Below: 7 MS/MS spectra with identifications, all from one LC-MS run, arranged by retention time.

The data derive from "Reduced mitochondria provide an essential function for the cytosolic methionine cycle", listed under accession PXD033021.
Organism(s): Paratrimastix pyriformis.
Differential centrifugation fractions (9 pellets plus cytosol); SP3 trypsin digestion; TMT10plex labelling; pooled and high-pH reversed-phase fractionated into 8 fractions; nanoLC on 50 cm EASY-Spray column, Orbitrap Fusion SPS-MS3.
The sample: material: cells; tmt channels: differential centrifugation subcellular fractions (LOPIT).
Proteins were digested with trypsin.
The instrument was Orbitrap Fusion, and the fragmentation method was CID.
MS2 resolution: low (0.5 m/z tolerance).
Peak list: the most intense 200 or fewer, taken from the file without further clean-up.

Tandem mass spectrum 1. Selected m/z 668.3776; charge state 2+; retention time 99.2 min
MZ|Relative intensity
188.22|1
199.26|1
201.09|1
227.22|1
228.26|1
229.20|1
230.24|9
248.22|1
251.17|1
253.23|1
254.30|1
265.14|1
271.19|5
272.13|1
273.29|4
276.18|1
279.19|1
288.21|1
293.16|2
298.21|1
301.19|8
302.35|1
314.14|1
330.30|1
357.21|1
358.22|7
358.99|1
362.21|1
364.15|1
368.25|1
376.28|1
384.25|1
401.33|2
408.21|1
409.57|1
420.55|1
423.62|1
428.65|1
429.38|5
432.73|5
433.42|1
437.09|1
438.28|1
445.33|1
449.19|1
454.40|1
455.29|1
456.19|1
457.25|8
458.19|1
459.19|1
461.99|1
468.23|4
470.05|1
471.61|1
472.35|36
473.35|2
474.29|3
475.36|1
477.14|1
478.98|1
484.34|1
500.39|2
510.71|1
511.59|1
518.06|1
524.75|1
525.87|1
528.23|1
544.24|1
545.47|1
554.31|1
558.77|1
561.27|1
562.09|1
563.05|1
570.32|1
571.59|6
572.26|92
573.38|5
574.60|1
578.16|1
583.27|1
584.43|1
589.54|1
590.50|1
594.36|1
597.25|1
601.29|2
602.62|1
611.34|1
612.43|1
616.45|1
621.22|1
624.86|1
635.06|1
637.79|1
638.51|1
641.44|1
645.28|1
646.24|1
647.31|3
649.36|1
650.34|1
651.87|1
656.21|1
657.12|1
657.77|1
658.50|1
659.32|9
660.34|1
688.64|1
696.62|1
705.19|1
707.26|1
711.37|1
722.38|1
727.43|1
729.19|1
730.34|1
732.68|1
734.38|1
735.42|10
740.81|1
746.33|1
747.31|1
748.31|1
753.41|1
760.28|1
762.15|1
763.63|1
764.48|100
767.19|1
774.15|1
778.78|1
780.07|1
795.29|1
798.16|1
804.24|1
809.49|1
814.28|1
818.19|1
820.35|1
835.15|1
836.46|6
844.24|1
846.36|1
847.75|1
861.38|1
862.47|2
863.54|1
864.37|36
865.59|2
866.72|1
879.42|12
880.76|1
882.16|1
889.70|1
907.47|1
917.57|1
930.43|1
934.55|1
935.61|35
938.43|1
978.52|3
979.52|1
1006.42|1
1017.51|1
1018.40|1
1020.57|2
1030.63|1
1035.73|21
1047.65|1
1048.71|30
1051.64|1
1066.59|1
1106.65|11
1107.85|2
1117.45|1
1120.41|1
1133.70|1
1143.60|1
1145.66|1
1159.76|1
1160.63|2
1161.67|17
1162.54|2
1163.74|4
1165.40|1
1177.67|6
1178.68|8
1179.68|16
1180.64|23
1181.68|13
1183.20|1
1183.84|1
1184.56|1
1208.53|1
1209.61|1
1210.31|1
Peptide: [TMT6plex]-AGVDYEAILR [99%]
Matched intensity: 71% | Measured neutral mass: 1334.741 Da
What each peak is:
271.19,y(2)-NH3
273.29,a(1)
301.19,b(1)
358.22,b(2)
429.38,a(3)
457.25,b(3)
458.19,b(3)+i
472.35,y(4)
473.35,y(4)+i
572.26,b(4)
573.38,b(4)+i
659.32,precursor-H2O(2+)
735.42,b(5)
764.48,y(6)
836.46,a(6)
864.37,b(6)
879.42,y(7)
935.61,b(7)
978.52,y(8)
979.52,y(8)+i
1020.57,a(8)
1035.73,y(9)
1048.71,b(8)
1161.67,b(9)
1162.54,b(9)+i

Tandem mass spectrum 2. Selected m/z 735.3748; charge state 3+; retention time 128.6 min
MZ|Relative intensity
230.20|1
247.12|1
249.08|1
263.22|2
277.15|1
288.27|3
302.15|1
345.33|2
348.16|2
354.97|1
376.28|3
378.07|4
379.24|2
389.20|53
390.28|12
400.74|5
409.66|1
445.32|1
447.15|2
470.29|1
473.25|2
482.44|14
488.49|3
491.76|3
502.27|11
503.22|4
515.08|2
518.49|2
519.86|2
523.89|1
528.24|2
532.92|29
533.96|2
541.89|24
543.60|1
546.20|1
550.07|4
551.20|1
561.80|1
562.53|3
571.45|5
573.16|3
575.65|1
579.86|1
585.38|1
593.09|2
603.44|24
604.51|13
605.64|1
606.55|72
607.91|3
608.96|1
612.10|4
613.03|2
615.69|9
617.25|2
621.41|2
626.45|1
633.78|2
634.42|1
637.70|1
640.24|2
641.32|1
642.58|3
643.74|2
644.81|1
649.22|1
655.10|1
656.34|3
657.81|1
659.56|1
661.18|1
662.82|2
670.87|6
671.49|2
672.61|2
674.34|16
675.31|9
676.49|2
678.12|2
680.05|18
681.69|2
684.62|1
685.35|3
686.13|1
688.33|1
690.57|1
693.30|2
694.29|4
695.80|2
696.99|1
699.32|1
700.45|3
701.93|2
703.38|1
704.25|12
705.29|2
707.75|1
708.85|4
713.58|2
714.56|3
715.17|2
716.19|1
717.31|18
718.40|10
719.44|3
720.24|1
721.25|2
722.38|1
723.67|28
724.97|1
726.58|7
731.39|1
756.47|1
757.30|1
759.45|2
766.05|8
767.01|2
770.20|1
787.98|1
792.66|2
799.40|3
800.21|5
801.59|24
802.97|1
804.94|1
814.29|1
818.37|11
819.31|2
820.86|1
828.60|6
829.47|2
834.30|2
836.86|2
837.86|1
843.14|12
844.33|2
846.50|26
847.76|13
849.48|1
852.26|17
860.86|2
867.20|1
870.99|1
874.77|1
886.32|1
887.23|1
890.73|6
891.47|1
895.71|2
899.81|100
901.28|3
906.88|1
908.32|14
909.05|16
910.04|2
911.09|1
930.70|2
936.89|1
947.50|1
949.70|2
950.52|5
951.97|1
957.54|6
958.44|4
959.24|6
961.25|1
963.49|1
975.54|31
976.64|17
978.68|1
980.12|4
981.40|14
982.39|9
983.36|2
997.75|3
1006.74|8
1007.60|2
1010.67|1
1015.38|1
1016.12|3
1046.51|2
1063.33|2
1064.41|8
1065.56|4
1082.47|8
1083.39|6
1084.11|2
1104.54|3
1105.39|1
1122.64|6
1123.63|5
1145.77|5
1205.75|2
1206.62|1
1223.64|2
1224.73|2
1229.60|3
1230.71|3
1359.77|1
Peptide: [TMT6plex]-GGEMITYTFEN[Deamidated]GATITLR [95%]
Matched intensity: 57% | Measured neutral mass: 2203.103 Da
What each peak is:
288.27,y(2)
389.20,y(3)
390.28,y(3)+i
473.25,b(3)
502.27,y(4)
503.22,y(4)+i
541.89,b(8)(2+)
603.44,y(5) or y(11)-H2O(2+)
606.55,b(9)-H2O(2+)
615.69,b(9)(2+)
656.34,y(6)-H2O
674.34,y(6)
675.31,y(6)+i
680.05,b(10)(2+)
717.31,b(5)
718.40,b(5)+i
801.59,b(13)(2+)
818.37,b(6)
819.31,b(6)+i
843.14,b(14)-H2O(2+)
846.50,y(8)
852.26,b(14)(2+)
899.81,b(15)-H2O(2+)
908.32,b(15)(2+)
975.54,y(9)
976.64,y(9)+i
981.40,b(7)
982.39,b(7)+i
1064.41,b(8)-H2O
1065.56,b(8)-H2O+i
1082.47,b(8)
1083.39,b(8)+i
1104.54,y(10)-H2O
1105.39,y(10)-H2O+i
1122.64,y(10)
1123.63,y(10)+i
1229.60,b(9)
1230.71,b(9)+i

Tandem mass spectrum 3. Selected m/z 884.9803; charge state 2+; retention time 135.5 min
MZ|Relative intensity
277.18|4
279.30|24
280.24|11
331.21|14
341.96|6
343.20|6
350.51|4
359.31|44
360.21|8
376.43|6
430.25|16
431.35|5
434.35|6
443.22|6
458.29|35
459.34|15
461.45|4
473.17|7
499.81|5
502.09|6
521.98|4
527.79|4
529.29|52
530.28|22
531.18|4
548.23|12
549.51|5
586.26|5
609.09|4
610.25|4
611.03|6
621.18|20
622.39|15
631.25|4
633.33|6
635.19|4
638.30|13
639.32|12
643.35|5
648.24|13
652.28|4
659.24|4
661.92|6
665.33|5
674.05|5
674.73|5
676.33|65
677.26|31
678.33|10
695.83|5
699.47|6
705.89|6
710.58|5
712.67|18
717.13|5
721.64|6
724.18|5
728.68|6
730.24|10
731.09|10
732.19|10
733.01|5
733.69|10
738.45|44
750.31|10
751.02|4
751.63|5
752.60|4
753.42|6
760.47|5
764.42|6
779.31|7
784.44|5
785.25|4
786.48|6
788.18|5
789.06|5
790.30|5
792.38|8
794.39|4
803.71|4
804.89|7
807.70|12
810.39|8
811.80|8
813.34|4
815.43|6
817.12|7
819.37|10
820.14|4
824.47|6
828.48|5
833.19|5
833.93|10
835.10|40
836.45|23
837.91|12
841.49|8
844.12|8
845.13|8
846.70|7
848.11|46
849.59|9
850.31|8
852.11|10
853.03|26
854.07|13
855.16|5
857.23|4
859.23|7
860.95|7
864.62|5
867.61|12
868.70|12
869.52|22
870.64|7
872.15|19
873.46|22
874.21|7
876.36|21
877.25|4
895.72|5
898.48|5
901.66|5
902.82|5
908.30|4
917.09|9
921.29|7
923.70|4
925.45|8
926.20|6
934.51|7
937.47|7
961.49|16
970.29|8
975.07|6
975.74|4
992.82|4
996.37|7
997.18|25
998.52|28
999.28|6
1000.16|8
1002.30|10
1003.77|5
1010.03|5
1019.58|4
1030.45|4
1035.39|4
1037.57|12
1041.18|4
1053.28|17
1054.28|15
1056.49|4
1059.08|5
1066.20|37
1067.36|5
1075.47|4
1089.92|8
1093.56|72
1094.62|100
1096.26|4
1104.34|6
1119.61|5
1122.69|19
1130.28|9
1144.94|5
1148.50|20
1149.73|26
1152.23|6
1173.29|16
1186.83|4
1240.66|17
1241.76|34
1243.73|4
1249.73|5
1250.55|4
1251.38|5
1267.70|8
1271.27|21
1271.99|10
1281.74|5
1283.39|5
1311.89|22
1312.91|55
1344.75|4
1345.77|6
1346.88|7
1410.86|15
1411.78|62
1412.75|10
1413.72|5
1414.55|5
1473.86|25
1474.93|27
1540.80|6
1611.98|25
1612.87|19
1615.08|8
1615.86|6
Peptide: [TMT6plex]-EVAFPVFEYVPSR [99%]
Matched intensity: 18% | Measured neutral mass: 1767.946 Da
What each peak is:
331.21,a(1)
359.31,y(3) or b(1)
430.25,a(2)
458.29,y(4) or b(2)
529.29,b(3)
530.28,b(3)+i
676.33,b(4)
677.26,b(4)+i
750.31,y(6)
1019.58,b(7)
1093.56,y(9)
1148.50,b(8)
1240.66,y(10)
1410.86,b(10) or y(12)

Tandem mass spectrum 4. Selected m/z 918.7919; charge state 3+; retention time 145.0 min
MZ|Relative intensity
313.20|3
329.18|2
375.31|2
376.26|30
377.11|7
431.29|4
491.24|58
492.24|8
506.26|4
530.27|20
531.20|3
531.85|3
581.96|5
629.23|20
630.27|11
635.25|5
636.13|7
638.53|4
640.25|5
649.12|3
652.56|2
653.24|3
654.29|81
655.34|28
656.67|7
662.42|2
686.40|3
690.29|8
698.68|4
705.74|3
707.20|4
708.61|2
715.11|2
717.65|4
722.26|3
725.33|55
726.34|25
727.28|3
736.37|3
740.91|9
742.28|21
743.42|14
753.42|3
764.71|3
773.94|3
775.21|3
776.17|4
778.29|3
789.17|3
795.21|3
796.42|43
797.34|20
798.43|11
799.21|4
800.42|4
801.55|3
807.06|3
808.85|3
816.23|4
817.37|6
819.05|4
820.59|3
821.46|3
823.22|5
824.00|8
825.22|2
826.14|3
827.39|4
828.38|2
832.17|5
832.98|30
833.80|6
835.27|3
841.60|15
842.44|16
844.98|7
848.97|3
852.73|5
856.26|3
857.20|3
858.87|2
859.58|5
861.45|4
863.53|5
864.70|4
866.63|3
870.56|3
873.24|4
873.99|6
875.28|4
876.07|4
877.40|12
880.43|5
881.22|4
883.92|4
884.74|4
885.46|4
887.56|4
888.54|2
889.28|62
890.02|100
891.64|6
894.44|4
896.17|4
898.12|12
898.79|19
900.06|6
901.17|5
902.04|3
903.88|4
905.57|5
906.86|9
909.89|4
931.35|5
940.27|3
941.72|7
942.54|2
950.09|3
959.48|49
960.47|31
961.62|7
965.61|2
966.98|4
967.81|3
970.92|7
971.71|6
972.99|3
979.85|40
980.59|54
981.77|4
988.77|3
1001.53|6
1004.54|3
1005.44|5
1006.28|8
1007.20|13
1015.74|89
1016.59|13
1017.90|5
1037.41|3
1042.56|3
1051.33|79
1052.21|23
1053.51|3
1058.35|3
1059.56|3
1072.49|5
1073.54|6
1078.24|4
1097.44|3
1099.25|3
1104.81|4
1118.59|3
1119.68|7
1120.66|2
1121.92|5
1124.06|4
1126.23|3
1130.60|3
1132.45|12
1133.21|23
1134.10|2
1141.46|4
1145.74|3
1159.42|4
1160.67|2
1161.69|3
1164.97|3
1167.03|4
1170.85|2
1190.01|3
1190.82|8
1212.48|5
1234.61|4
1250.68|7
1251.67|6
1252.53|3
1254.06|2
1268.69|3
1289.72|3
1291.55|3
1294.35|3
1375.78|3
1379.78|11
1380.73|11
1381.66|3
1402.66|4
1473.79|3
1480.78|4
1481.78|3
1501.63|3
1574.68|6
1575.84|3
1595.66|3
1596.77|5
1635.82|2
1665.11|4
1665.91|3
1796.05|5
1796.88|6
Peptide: [TMT6plex]-NSVVLFDDMQ[Deamidated]TDSLYAAYDK[TMT6plex] [90%]
Matched intensity: 50% | Measured neutral mass: 2753.354 Da
What each peak is:
376.26,y(1)
377.11,y(1)+i
431.29,b(2)
491.24,y(2)
492.24,y(2)+i
530.27,b(3)
531.20,b(3)+i
629.23,b(4)
654.29,y(3)
655.34,y(3)+i
690.29,b(10)(2+)
725.33,y(4)
726.34,y(4)+i
740.91,b(11)(2+)
742.28,b(5)
796.42,y(5)
797.34,y(5)+i
832.98,b(13)-H2O(2+)
841.60,b(13)(2+)
889.28,b(14)-H2O(2+)
898.79,b(14)(2+)
959.48,y(6)
960.47,y(6)+i
979.85,b(15)(2+)
1004.54,b(7)
1007.20,y(15)(2+)
1015.74,b(16)(2+)
1051.33,b(17)(2+)
1072.49,y(7)
1132.45,b(18)(2+)
1379.78,b(10)
1380.73,b(10)+i
1595.66,b(12)
1635.82,y(12)

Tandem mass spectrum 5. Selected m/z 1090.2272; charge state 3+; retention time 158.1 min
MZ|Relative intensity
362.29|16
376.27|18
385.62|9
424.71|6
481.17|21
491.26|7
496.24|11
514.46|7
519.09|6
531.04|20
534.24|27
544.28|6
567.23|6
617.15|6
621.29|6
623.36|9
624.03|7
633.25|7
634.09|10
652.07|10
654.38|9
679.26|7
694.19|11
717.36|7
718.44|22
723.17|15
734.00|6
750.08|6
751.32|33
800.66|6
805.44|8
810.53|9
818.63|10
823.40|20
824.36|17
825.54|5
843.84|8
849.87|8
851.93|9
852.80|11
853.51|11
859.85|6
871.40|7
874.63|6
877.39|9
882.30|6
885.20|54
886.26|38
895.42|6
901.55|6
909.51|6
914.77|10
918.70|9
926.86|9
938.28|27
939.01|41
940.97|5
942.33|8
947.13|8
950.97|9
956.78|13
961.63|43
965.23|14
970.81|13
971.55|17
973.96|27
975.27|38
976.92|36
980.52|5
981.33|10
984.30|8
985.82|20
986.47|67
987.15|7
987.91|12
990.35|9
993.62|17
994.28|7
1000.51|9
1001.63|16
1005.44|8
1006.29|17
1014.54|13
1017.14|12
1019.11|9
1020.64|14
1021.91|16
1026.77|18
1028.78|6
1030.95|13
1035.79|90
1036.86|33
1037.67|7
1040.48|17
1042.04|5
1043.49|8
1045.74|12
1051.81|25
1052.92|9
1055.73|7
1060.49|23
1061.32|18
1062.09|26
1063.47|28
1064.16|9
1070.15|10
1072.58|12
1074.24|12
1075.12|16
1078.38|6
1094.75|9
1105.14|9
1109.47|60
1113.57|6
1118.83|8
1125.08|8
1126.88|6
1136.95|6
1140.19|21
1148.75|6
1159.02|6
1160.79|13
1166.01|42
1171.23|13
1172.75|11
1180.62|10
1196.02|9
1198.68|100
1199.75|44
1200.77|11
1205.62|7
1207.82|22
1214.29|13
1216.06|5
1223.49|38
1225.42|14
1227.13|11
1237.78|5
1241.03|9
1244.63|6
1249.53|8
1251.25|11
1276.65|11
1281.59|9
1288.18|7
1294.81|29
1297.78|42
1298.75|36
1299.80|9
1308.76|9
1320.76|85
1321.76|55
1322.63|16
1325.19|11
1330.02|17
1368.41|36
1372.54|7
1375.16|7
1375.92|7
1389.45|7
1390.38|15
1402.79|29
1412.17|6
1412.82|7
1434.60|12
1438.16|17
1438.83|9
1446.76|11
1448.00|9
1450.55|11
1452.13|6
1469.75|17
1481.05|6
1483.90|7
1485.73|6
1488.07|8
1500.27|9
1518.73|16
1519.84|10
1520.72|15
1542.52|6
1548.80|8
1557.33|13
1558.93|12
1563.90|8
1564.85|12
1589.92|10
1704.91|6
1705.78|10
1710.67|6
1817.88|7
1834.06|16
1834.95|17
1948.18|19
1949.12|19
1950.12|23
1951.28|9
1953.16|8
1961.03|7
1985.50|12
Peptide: [TMT6plex]-TC[Carbamidomethyl]PYPIVFLPTWEHVFLDEC[Carbamidomethyl]SAK[TMT6plex] with an M+1 precursor [99%]
Matched intensity: 34% | Measured neutral mass: 3267.660 Da (M+1 peak)
What each peak is:
376.27,y(1)
491.26,b(2)
534.24,y(3)
751.32,b(4)
805.44,y(5)-H2O
823.40,y(5)
961.63,b(6)
986.47,b(14)(2+)
1035.79,b(15)(2+)
1060.49,b(7)
1061.32,b(7)+i
1109.47,b(16)(2+)
1166.01,b(17)(2+)
1180.62,y(8)-H2O
1198.68,y(8)
1199.75,y(8)+i
1207.82,b(8)
1223.49,b(18)(2+)
1297.78,y(9)
1298.75,y(9)+i
1320.76,b(9)
1321.76,b(9)+i
1389.45,y(21)(2+)
1434.60,y(10)
1446.76,b(22)(2+)
1518.73,b(11)
1519.84,b(11)+i
1563.90,y(11)
1704.91,b(12)
1834.06,b(13)
1834.95,b(13)+i
1948.18,y(14)
1949.12,y(14)+i

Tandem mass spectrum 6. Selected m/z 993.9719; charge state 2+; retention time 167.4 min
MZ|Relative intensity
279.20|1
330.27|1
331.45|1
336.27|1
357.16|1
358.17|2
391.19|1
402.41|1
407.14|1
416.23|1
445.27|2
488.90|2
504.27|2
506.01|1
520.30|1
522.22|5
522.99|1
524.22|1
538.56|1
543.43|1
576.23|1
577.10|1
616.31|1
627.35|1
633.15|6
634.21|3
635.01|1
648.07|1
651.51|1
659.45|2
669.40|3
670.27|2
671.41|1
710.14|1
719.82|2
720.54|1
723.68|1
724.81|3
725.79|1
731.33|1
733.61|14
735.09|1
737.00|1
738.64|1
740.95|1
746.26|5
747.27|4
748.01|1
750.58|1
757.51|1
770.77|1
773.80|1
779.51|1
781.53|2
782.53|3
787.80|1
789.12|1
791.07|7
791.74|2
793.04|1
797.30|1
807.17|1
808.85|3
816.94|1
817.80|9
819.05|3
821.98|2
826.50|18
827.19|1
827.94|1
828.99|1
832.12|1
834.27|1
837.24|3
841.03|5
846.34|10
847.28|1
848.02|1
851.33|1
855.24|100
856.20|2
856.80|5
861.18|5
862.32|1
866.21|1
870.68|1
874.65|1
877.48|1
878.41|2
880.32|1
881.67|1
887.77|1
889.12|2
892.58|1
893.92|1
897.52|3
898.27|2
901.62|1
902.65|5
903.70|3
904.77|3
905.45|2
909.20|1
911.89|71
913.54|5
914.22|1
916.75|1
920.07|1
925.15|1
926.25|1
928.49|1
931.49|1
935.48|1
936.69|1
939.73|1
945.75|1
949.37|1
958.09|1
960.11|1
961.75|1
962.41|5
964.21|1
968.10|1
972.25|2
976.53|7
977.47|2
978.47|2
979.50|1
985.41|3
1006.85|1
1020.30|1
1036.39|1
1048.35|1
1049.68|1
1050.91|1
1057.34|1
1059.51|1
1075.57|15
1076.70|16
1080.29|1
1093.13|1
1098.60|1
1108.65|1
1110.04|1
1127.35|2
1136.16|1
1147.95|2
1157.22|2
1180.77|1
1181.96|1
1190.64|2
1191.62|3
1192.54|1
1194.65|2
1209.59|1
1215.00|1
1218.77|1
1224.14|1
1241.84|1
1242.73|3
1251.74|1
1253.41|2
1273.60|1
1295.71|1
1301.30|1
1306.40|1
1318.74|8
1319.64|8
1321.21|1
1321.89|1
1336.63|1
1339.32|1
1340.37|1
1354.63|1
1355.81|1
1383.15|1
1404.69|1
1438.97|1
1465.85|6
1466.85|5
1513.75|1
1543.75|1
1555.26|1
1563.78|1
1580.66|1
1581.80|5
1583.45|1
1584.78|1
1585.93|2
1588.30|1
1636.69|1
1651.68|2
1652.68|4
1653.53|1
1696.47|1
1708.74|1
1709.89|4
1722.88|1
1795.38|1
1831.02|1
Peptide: [TMT6plex]-QSGMLDDVDQFDAGLF [90%]
Matched intensity: 12% | Measured neutral mass: 1985.929 Da
What each peak is:
358.17,b(1)
522.22,y(5)
633.15,b(4)
669.40,y(6)
670.27,y(6)+i
746.26,b(5)
976.53,b(7)
977.47,b(7)+i
1075.57,b(8)
1318.74,b(10)
1465.85,b(11)
1466.85,b(11)+i

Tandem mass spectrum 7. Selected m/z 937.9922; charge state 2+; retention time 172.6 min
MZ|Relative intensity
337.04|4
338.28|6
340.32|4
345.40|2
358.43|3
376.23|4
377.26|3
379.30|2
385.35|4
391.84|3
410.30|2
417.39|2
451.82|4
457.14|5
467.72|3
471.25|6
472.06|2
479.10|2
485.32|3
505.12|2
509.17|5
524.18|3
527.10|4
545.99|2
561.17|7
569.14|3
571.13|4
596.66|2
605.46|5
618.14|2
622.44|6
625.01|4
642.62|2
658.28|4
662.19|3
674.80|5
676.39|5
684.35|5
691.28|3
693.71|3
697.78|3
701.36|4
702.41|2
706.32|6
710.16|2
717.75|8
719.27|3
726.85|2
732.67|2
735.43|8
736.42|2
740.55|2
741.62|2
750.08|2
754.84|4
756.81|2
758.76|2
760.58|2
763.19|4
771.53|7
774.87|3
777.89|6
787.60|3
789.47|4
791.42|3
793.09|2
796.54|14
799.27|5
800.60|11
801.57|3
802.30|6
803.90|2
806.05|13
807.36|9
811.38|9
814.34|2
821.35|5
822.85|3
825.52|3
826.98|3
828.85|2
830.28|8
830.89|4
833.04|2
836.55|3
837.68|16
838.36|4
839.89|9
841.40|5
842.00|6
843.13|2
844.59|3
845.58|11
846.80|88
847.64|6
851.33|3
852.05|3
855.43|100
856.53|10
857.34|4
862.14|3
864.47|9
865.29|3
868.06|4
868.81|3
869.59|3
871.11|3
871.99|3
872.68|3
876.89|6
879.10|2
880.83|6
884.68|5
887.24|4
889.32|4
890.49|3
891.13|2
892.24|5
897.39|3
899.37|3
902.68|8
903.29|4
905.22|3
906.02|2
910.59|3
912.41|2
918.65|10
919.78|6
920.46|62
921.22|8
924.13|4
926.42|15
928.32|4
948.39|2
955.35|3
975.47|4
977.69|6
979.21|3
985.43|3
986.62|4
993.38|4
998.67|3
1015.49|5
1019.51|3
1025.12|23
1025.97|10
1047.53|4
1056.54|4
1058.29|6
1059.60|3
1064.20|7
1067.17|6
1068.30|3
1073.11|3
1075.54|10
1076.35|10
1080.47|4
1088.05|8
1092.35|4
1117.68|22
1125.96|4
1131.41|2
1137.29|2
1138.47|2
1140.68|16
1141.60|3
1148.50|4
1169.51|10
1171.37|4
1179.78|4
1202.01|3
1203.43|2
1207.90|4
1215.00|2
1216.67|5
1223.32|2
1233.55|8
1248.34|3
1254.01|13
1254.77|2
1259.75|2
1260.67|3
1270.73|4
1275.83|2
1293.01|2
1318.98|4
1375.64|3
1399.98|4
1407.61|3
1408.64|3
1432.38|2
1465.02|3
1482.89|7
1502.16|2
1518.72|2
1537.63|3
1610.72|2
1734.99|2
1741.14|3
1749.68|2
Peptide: [TMT6plex]-FVETTLGYLNDQVF [99%]
Matched intensity: 12% | Measured neutral mass: 1873.970 Da
What each peak is:
706.32,b(4)
735.43,y(6)
736.42,y(6)+i
789.47,b(5)-H2O
807.36,b(5)
920.46,b(6)
955.35,y(8)
977.69,b(7)
1140.68,b(8)
1141.60,b(8)+i
1169.51,y(10)
1270.73,y(11)
1482.89,b(11)